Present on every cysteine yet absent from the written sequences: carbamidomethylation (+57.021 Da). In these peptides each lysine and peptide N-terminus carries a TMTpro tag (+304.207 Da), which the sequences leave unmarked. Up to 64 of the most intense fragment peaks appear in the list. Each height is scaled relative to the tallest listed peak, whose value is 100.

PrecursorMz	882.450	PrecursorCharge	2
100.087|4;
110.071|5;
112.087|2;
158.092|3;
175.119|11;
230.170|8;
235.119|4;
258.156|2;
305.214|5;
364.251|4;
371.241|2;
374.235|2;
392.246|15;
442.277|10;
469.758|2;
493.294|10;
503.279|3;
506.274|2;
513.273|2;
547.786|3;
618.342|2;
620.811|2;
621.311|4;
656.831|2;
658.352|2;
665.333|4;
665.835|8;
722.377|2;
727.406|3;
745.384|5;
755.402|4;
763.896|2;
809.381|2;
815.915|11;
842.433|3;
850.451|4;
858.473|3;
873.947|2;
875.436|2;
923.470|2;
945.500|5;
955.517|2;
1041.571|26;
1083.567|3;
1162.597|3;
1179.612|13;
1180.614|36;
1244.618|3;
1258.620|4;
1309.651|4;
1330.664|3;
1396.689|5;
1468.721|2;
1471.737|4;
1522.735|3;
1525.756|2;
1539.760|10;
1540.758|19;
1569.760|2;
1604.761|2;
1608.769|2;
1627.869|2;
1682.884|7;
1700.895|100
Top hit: SEPHSLSSEALM(ox)R
Est. probability: 99%
PTMs: oxidation on M12
Monoisotopic mass: 1762.8844 Da
Taxon: Homo sapiens
Measured neutral mass: 1762.885 Da
Peak annotations:
ion	m/z
imm H	110.071
imm R-NH3	112.087
y1-NH3	158.092
y1	175.119
y2-CH4SO	258.156
cleaved tag	305.214
a1	364.251
y3-CH4SO	371.241
b1	392.246
y4-CH4SO	442.277
a2	493.294
b2-H2O	503.279
y4	506.274
b3	618.342
b9-H2O++	620.811
y6-CH4SO	658.352
b10++	665.333
a4	727.406
y7-CH4SO	745.384
b4	755.402
y7	809.381
b5	842.433
p-CH4SO++	850.451
y8-CH4SO	858.473
y9-CH4SO	945.500
b6	955.517
y11-CH4SO	1179.612
b9	1258.620

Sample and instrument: The sample is from Homo sapiens. Conditions of this sample: strain: HepaRG. The protein sample was treated with trypsin for digestion.